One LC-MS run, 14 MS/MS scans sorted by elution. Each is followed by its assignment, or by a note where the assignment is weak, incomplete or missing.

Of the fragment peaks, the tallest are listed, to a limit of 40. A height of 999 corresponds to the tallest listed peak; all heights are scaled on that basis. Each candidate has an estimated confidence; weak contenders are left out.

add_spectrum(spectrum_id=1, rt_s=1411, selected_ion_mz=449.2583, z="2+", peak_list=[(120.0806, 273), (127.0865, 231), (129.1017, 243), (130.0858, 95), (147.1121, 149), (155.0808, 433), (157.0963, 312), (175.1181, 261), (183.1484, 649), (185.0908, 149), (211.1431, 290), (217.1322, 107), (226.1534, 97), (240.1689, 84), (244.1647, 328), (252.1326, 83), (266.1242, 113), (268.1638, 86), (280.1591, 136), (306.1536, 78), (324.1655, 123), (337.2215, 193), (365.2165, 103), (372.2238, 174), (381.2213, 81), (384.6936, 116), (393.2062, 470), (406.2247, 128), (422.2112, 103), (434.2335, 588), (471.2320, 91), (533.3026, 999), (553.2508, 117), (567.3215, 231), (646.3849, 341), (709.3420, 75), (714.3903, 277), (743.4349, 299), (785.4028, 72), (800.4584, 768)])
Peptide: PGPIVGTTR - 99%
Peak assignments: 127.09 a2, 129.10 VG-CO internal, 155.08 b2, 157.10 VG internal, 175.12 y1, 183.15 PI-CO internal, 211.14 PI internal, 252.13 b3, 268.16 GPI internal, 337.22 a4, 365.22 b4, 372.22 y7^2, 434.23 y4, 533.30 y5, 646.38 y6, 743.43 y7, 800.46 y8

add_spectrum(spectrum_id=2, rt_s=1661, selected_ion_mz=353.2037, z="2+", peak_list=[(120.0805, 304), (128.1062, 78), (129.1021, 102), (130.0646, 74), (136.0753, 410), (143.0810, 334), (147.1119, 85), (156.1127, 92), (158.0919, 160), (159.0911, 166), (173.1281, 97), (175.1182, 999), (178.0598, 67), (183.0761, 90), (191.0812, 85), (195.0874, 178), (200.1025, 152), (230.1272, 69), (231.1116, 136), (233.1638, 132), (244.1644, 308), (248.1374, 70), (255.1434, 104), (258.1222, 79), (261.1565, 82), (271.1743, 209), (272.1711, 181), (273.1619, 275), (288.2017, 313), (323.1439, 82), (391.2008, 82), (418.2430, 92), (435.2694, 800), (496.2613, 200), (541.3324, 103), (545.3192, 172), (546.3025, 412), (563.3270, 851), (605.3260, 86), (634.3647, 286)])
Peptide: AAGALFR - 90% or AAGAFLR - 5%
These differ by one swap of neighbours.
Peak assignments for the first candidate: 120.08 F immonium, 143.08 b2, 158.09 y1-NH3, 175.12 y1, 200.10 b3, 233.16 LF-CO internal, 261.16 LF internal, 418.24 y3-NH3, 435.27 y3, 546.30 y5-NH3, 563.33 y5, 634.36 y6

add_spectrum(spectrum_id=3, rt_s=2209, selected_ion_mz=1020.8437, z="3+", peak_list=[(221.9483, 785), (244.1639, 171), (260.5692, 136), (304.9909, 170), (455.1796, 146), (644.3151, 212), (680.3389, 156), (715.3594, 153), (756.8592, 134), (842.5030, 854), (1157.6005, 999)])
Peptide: EGSRPSHHGVTAAAATASAAAPASASTASGALPK via the M+2 peak - 60%
Peak assignments: 244.16 y2, 644.32 b13^2, 715.36 b15^2, 756.86 b16-H2O^2, 1157.60 y13

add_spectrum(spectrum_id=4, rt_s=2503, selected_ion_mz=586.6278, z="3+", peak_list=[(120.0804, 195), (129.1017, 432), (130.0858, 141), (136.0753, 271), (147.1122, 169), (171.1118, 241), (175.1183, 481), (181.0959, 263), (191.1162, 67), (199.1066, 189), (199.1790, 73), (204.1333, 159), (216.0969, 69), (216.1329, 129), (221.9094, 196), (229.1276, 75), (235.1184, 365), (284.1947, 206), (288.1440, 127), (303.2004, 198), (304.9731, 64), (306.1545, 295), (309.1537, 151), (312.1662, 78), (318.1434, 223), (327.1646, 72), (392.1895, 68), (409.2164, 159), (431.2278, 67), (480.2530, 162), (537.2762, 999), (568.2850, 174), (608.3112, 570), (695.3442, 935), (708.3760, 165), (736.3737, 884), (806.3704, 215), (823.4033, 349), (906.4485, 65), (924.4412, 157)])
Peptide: APHPYGLPTQSAGAYAR via the M+1 peak - 99%
Peak assignments: 136.08 Y immonium, 171.11 GL internal, 175.12 y1, 181.10 PT-H2O internal, 199.11 PT internal, 216.10 QS internal, 229.13 y2-NH3, 235.12 PH internal, 288.14 b3-H2O, 306.15 b3, 309.15 PTQ-H2O internal, 318.14 PYG internal, 327.16 PTQ internal, 392.19 y3-NH3, 409.22 y3, 431.23 PYGL internal, 480.25 y4, 537.28 y5, 608.31 y6, 695.34 y7, 708.38 a7, 736.37 b7, 806.37 y8-NH3, 823.40 y8, 906.45 y9-H2O, 924.44 y9

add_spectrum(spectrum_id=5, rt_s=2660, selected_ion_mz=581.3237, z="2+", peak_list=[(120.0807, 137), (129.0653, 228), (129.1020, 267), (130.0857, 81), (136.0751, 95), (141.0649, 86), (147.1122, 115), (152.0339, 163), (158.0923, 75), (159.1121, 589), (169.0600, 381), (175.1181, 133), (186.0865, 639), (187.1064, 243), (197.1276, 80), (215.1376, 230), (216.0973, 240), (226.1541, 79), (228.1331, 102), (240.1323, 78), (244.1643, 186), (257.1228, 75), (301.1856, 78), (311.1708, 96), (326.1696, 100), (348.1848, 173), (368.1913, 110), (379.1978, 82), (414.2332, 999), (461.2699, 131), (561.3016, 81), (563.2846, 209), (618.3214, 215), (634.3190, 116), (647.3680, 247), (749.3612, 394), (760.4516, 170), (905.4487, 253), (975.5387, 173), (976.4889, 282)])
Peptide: SVSQISVLSGGK - 99%
Peak assignments: 129.10 y1-H2O, 130.09 y1-NH3, 147.11 y1, 159.11 a2, 187.11 b2, 348.18 y4, 461.27 y5, 647.37 y7, 760.45 y8, 975.54 y10

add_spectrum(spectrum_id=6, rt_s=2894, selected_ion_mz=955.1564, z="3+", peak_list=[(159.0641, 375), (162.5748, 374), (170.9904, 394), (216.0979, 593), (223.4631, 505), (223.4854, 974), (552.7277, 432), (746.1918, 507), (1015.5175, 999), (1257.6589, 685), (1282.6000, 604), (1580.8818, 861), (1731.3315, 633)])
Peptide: SQQTYHSQHGKPLLLEYGHQELLR via the M+1 peak - 60%
Peak assignments: 216.10 b2, 1257.66 y10, 1282.60 b11, 1580.88 y13

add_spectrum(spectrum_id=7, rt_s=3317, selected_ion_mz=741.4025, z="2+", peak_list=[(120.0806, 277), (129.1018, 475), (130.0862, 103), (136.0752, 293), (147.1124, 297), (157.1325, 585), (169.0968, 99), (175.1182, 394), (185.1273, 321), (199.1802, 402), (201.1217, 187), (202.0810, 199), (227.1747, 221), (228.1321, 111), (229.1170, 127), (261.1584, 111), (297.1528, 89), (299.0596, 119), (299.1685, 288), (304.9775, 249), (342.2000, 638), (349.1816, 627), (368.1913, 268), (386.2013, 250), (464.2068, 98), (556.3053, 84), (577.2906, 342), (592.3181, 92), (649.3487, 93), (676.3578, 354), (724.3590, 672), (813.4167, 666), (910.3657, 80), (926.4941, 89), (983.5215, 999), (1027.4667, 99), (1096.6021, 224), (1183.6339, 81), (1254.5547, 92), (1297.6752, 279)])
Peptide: AINSLGIHVLDSSR - 99%
Peak assignments: 157.13 a2, 175.12 y1, 185.13 b2, 201.12 SL internal, 202.08 NS internal, 228.13 IN internal, 229.12 LD internal, 299.17 b3, 349.18 y3, 368.19 b4-H2O, 386.20 b4, 464.21 y4, 556.31 b6, 577.29 y5, 592.32 y11^2, 649.35 y12^2, 676.36 y6, 813.42 y7, 926.49 y8, 983.52 y9, 1096.60 y10, 1183.63 y11, 1297.68 y12

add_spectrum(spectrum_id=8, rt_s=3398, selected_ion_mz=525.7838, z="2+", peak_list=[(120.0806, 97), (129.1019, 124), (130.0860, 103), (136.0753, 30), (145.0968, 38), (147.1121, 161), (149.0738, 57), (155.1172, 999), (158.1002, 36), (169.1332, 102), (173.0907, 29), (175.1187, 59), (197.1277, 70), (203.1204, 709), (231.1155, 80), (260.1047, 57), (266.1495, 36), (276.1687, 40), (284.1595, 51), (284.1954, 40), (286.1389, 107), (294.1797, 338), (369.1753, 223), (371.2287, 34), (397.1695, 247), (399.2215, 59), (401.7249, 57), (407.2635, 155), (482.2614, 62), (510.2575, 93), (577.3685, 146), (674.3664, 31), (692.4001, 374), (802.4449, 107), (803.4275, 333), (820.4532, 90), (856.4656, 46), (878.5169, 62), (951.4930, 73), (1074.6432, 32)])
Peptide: VMQN(+0.98)GLLFK - 99%
Peak assignments: 120.08 F immonium, 129.10 y1-H2O, 130.09 y1-NH3, 147.11 y1, 203.12 a2, 231.12 b2, 260.10 MQ internal, 276.17 y2-H2O, 284.20 GLL internal, 286.14 N(+0.98)GL internal, 294.18 y2, 399.22 N(+0.98)GLL internal, 407.26 y3, 577.37 y5, 692.40 y6, 803.43 y7-NH3, 820.45 y7, 951.49 y8

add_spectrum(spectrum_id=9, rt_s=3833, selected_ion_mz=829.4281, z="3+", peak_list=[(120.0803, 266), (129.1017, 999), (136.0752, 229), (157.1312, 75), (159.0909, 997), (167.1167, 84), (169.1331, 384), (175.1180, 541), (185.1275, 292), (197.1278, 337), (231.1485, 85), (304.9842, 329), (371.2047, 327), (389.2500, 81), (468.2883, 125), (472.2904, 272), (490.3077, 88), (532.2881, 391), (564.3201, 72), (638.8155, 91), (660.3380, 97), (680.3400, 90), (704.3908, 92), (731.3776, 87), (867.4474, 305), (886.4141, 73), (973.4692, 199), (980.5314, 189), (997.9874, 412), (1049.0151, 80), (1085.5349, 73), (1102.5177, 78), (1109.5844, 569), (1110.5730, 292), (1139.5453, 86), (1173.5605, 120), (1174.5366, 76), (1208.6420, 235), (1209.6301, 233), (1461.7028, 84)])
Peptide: KFLTPGYSTSGHVELYTISVER via the M+2 peak - 90%
Peak assignments: 120.08 F immonium, 136.08 Y immonium, 175.12 y1, 389.25 b3, 472.29 b4-H2O, 490.31 b4, 638.82 b12^2, 704.39 y6, 867.45 y7, 980.53 y8, 997.99 y18^2, 1109.58 y9, 1139.55 b11, 1208.64 y10

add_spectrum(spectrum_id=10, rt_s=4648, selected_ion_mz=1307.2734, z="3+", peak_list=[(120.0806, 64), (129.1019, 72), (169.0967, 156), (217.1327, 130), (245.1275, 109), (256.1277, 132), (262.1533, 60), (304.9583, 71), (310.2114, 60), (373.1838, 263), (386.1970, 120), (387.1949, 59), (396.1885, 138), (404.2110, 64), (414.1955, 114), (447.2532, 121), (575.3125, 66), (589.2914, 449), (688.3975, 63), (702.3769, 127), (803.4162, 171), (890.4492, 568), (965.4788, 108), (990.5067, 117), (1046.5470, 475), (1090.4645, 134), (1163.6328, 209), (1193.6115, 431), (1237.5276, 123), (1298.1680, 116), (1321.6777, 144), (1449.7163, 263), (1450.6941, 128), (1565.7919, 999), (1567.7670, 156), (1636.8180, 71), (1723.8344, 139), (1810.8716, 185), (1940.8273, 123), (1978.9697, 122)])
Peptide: NDNKNDNFQFGSSSGLTNPASSAPFQFGVSTLGQQEK via the M+1 peak - 90%
Peak assignments: 120.08 F immonium, 129.10 y1-H2O, 169.10 PA internal, 217.13 PF-CO internal, 245.13 PF internal, 256.13 PAS internal, 373.18 PFQ internal, 386.20 y3-H2O, 387.19 y3-NH3, 404.21 y3, 414.20 PASSA internal, 589.29 y5, 702.38 y6, 803.42 y7, 890.45 y8, 1046.55 y10, 1090.46 b9, 1193.61 y11, 1237.53 b10, 1321.68 y12, 1565.79 y14, 1636.82 y15, 1723.83 y16, 1810.87 y17, 1940.83 b18, 1978.97 y19

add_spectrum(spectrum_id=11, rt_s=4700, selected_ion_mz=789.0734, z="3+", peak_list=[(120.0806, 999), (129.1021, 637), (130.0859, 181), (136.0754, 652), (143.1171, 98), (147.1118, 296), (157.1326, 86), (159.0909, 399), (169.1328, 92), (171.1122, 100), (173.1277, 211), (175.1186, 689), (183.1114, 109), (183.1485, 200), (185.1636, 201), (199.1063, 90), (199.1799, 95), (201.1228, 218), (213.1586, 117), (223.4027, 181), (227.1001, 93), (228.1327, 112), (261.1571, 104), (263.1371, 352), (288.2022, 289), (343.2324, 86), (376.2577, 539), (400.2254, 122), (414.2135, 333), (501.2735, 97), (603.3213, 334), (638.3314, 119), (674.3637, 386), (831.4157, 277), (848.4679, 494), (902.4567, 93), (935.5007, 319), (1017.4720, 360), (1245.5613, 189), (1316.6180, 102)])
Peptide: RGIEFPMADLDALSPIHTPQR via the M+1 peak - 99%
Peak assignments: 120.08 F immonium, 143.12 GI-CO internal, 171.11 GI internal, 173.13 LS-CO internal, 175.12 y1, 183.11 LS-H2O internal, 199.11 TP internal, 201.12 LS internal, 400.23 y3, 501.27 y4, 603.32 b5, 638.33 y5, 674.36 y12^2, 831.42 b7, 848.47 y7, 902.46 b8, 935.50 y8, 1017.47 b9, 1316.62 b12

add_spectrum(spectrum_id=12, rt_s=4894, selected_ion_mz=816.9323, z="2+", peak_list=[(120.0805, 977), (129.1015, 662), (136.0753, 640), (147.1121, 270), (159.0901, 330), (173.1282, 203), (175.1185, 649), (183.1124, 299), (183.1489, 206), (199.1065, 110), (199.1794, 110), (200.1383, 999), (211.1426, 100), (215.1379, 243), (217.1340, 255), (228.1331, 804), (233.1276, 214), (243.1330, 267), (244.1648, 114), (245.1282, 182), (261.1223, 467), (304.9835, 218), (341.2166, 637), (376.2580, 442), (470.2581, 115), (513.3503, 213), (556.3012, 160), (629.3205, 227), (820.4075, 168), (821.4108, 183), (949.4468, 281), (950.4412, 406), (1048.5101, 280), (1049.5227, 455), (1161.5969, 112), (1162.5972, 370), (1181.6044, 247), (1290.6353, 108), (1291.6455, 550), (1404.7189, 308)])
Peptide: NLLELVEYTHMLR via the M+2 peak - 99%
Peak assignments: 136.08 Y immonium, 175.12 y1, 200.14 a2, 228.13 b2, 341.22 b3, 470.26 b4, 556.30 y4, 820.41 y6, 821.41 y6 13C, 949.45 y7, 1048.51 y8, 1049.52 y8 13C, 1161.60 y9, 1162.60 y9 13C, 1290.64 y10, 1291.65 y10 13C

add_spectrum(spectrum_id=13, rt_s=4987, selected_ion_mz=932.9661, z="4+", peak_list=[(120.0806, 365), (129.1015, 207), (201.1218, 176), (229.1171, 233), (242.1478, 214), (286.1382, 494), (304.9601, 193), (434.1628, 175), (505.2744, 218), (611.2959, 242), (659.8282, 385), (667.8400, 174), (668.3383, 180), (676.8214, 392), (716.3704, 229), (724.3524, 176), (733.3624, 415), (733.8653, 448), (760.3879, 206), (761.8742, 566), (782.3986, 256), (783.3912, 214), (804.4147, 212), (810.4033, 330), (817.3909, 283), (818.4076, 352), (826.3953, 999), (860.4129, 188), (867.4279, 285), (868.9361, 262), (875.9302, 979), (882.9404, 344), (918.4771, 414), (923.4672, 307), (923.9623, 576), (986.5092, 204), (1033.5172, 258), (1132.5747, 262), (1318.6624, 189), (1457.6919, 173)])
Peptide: none found

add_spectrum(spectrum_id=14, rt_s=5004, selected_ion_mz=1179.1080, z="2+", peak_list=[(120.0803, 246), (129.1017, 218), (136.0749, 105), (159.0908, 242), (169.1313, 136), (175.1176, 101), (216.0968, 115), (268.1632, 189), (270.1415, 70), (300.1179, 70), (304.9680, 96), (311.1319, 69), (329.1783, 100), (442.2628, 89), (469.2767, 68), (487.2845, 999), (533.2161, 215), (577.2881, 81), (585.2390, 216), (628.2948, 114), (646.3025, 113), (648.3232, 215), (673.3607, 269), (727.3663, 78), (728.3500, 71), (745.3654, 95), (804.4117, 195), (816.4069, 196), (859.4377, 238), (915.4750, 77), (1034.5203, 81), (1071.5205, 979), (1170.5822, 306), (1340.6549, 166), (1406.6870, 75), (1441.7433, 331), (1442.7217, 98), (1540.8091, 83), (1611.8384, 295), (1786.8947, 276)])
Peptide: TSESQLVAVTAVVPDWWPTAAK via the M+1 peak - 90%
Peak assignments: 129.10 y1-H2O, 159.09 W immonium, 216.10 SQ internal, 270.14 PTA internal, 300.12 b3-H2O, 329.18 SQL internal, 469.28 y5-H2O, 487.28 y5, 533.22 b5, 585.24 PDWW internal, 628.29 b6-H2O, 646.30 b6, 673.36 y6, 727.37 b7-H2O, 728.35 b7-NH3, 745.37 b7, 816.41 b8, 859.44 y7, 915.48 b9, 1071.52 y9, 1170.58 y10, 1441.74 y13, 1540.81 y14, 1611.84 y15

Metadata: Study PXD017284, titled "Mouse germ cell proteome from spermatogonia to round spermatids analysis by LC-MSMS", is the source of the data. Sample: Mus musculus. Recorded for this sample: material: male germ cells; fraction: fraction 4. Proteolytic enzyme: trypsin. Data were collected with HCD fragmentation on Q Exactive HF.